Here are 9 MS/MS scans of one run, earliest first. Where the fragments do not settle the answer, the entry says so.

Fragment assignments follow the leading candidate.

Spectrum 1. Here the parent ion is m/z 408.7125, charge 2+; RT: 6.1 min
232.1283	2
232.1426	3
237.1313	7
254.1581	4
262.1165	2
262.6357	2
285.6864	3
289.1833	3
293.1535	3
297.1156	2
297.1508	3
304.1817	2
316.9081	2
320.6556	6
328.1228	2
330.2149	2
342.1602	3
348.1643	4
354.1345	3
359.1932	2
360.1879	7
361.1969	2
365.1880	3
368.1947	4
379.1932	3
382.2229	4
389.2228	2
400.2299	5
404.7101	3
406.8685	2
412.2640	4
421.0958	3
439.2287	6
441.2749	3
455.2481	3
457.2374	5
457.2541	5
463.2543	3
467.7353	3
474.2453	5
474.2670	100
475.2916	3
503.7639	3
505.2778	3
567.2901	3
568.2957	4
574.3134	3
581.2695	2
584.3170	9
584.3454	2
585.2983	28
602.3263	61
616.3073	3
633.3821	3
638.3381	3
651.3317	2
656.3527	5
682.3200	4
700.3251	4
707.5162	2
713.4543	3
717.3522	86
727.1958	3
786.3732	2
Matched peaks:
- y4, 474.2670
- y6, 717.3522
- y5, 602.3263
- y5-NH3, 585.2983
- y5-H2O, 584.3170
- y3-NH3, 360.1879
- y4-NH3, 457.2374
- internal QPR, 382.2229
- y6-NH3, 700.3251
- y5-NH3^2+, 293.1535
Likeliest peptide: VDQPRTT
ID confidence: 0.99
Elemental formula: C33H57N11O13
Share of listed intensity explained: 64%
Stretches of unproven order: P4-T7

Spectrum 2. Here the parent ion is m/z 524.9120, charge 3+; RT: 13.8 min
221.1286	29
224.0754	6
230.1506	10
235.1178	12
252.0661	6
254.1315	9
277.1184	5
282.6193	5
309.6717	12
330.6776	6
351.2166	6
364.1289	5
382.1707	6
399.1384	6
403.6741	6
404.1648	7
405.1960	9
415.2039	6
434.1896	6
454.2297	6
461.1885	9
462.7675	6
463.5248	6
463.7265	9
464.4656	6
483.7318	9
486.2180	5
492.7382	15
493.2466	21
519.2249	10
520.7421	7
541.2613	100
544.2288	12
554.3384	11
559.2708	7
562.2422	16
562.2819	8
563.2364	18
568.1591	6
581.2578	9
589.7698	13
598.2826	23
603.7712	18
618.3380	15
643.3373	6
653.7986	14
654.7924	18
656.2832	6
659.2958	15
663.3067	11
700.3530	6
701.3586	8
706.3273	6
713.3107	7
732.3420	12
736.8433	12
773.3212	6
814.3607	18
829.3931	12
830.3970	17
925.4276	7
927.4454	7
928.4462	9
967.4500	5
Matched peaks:
- y10^2+, 541.2613
- a2, 221.1286
- y11^2+, 598.2826
- y7, 814.3607
- y9^2+, 492.7382
- y12-H2O^2+, 653.7986
- y11-NH3^2+, 589.7698
- y2-H2O, 235.1178
- y4, 519.2249
- y9-H2O^2+, 483.7318
- internal GHHE, 461.1885
- y8, 927.4454
- internal HHE, 404.1648
- y6, 713.3107
- y3, 382.1707
- y5, 656.2832
Likeliest peptide: TFENPGLTGHHEPH
ID confidence: 0.99
Elemental formula: C69H97N21O22
Share of listed intensity explained: 39%
Stretches of unproven order: T1-E3, E12-H14

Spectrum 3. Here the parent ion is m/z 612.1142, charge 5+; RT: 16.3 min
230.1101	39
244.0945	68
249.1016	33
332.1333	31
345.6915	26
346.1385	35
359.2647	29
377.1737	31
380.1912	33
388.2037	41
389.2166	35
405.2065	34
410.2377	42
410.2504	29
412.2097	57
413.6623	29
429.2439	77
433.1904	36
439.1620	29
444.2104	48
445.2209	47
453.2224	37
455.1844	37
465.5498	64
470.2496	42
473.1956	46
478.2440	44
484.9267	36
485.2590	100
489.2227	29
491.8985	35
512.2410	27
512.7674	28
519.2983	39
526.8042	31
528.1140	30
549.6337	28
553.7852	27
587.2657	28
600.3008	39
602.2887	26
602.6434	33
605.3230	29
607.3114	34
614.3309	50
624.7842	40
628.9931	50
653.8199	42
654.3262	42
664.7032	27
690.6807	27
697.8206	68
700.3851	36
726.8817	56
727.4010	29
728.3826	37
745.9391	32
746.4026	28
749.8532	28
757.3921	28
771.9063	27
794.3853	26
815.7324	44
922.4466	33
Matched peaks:
- y4, 429.2439
- b2, 244.0945
- b12^2+, 697.8206
- b12^3+, 465.5498
- y13^2+, 726.8817
- y11^2+, 614.3309
- b4, 473.1956
- internal LPQA, 410.2377
- b11-NH3^2+, 624.7842
- b4-H2O, 455.1844
- y13^3+, 484.9267
- internal EHL, 380.1912
- y11-H2O^2+, 605.3230
Likeliest peptide: QDTQPGKEHLMEPLPQAIHPDHKPANK
ID confidence: 0.60
Alternatives: something unlisted (confidence 0.40)

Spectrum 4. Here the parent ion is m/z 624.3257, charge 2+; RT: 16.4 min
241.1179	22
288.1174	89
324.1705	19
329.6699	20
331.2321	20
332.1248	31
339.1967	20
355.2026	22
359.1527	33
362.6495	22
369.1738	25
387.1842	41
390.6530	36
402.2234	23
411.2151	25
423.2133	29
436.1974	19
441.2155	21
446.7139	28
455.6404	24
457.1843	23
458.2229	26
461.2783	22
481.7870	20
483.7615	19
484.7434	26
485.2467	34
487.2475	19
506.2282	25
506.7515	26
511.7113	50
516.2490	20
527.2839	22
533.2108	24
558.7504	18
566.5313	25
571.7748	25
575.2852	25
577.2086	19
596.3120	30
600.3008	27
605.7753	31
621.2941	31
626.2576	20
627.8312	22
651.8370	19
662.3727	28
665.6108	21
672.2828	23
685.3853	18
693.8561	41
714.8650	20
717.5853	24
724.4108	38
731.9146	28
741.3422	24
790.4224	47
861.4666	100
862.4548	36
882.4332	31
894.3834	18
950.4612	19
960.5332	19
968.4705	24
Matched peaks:
- y9, 861.4666
- b3, 288.1174
- y8, 790.4224
- b4, 387.1842
- y6, 662.3727
- b5, 458.2229
- b4-H2O, 369.1738
- y3, 331.2321
- y10, 960.5332
Likeliest peptide: TGEVAGATTEALK
ID confidence: 0.90
Elemental formula: C52H90N14O21
Share of listed intensity explained: 22%
Stretches of unproven order: T1-E3, G6-A7, T8-E10, A11-K13

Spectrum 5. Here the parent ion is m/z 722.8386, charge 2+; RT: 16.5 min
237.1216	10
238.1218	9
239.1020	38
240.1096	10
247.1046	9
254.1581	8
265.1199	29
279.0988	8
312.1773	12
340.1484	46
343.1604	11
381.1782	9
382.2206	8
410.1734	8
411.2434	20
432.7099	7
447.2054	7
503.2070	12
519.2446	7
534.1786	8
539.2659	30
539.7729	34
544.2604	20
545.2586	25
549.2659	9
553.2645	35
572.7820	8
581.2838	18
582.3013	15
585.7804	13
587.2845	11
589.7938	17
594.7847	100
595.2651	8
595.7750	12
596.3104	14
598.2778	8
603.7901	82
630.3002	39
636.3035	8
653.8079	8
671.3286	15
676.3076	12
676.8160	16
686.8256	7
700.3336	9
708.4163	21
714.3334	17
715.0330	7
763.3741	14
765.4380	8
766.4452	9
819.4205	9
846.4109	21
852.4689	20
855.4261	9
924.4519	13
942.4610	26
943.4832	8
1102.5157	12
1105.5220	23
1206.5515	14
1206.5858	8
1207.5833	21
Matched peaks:
- b11-H2O^2+, 594.7847
- b11^2+, 603.7901
- y3, 340.1484
- y2, 239.1020
- b10^2+, 553.2645
- b9, 942.4610
- b10, 1105.5220
- b10-H2O^2+, 544.2604
- b12-NH3^2+, 676.8160
- b5, 596.3104
- b9-H2O, 924.4519
- y4, 503.2070
- b12-H2O^2+, 676.3076
- y10, 1102.5157
- b3, 343.1604
- b8, 855.4261
- internal QPR, 382.2206
- internal PR, 254.1581
- b11, 1206.5858
Likeliest peptide: VDQPRTTGSYTYG
ID confidence: 0.99
Elemental formula: C62H93N17O23
Share of listed intensity explained: 44%
Stretches of unproven order: V1-Q3, P4-R5, T6-G8, Y12-G13

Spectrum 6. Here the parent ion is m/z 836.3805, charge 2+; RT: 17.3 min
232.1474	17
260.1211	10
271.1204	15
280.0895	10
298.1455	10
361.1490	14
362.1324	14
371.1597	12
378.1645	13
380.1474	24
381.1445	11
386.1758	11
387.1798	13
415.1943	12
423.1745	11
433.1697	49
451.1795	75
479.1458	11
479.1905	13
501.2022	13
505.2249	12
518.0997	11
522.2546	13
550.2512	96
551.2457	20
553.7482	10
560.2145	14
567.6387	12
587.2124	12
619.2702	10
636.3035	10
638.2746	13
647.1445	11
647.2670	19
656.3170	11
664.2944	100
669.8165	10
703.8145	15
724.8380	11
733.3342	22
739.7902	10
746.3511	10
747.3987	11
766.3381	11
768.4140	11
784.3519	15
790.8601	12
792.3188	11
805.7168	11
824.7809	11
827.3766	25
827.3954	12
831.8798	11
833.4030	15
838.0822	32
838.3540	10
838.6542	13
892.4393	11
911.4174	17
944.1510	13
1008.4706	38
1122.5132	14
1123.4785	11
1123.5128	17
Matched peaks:
- b6, 664.2944
- b5, 550.2512
- b4, 451.1795
- b4-H2O, 433.1697
- y8, 1008.4706
- precursor-H2O^2+, 827.3766
- b3, 380.1474
- b12^2+, 733.3342
- b6-NH3, 647.2670
- y9 13C, 1123.5128
- y7, 911.4174
- y9, 1122.5132
- b3-H2O, 362.1324
- y5-NH3, 638.2746
- a5, 522.2546
- y6-NH3, 766.3381
Likeliest peptide: YDTAVNPQQRYETS
ID confidence: 0.90
Elemental formula: C71H106N20O27
Share of listed intensity explained: 48%
Stretches of unproven order: Y1-T3, Q8-E12, T13-S14

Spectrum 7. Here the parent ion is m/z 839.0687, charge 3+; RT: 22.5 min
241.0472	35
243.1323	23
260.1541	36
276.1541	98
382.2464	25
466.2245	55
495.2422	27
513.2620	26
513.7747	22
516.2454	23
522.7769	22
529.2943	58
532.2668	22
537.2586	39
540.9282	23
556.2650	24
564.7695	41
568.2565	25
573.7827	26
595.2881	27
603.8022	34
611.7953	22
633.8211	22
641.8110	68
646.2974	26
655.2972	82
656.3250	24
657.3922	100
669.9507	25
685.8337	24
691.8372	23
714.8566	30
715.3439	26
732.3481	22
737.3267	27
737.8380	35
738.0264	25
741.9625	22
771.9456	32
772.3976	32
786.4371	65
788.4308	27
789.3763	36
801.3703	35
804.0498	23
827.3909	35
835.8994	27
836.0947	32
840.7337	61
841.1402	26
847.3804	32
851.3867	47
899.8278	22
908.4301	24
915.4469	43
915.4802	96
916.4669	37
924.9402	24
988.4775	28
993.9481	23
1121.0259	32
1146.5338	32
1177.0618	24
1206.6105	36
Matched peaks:
- y7, 657.3922
- y3, 276.1541
- y9, 915.4802
- b12^2+, 655.2972
- y8, 786.4371
- y6, 529.2943
- b11-H2O^2+, 564.7695
- y11, 1206.6105
- y11^2+, 603.8022
- b7, 772.3976
- b11, 1146.5338
- b9, 988.4775
- y11-NH3^2+, 595.2881
- b12-H2O^2+, 646.2974
- y10-H2O^2+, 513.2620
- b11^2+, 573.7827
- internal KPGV, 382.2464
- b21^2+, 1177.0618
- b17^2+, 993.9481
Likeliest peptide: ERTLNASSETGYYQEEKPGVIGS
ID confidence: 0.90
Elemental formula: C107H167N29O41
Share of listed intensity explained: 39%
Stretches of unproven order: E1-S7, S8-E9, T10-G11, Y13-Q14, P18-V20, G22-S23

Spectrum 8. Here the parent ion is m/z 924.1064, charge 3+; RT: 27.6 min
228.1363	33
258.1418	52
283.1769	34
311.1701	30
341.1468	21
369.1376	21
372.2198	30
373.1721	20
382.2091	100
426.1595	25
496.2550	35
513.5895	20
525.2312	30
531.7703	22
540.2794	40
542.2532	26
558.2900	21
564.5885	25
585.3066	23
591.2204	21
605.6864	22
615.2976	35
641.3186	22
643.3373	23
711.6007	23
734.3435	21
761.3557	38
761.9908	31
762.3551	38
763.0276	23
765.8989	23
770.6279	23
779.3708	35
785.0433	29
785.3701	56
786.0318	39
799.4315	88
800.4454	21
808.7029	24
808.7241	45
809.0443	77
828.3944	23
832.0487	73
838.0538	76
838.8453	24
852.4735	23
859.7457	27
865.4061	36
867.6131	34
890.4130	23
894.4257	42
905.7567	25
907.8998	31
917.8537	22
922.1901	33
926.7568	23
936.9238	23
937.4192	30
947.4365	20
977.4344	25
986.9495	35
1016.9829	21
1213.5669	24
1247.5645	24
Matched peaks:
- y10, 799.4315
- b6-NH3, 525.2312
- b6, 542.2532
- b5-NH3, 426.1595
- b20-H2O^2+, 977.4344
- b27-NH3^2+, 1247.5645
- b4-NH3, 369.1376
Likeliest peptide: QDAAGVASAEMRNNPDATATPGGVAASVAA
ID confidence: 0.60
Alternatives: something unlisted (confidence 0.40)

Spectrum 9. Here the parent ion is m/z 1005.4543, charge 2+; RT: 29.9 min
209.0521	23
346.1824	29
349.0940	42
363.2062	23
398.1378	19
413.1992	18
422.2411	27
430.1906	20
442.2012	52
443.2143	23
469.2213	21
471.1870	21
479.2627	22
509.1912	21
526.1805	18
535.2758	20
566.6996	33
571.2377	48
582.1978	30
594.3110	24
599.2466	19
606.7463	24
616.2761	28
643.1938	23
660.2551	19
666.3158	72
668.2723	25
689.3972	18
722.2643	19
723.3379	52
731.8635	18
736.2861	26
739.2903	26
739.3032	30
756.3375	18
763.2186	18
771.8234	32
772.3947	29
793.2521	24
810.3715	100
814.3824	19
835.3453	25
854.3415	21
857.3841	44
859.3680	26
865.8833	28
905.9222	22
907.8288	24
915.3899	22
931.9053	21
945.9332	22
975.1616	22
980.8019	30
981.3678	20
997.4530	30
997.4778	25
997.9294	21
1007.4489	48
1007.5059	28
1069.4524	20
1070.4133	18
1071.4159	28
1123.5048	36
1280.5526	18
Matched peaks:
- y7, 810.3715
- y5, 666.3158
- b4, 442.2012
- y6, 723.3379
- b5, 571.2377
- b7-NH3, 739.3032
- b10-NH3, 1070.4133
Likeliest peptide: NQAQENAMEAISGAQERY
ID confidence: 0.50
Alternatives: something unlisted (confidence 0.50)

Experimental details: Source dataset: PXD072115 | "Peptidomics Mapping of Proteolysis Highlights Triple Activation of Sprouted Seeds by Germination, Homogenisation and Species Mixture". Spectra were acquired on timsTOF Pro.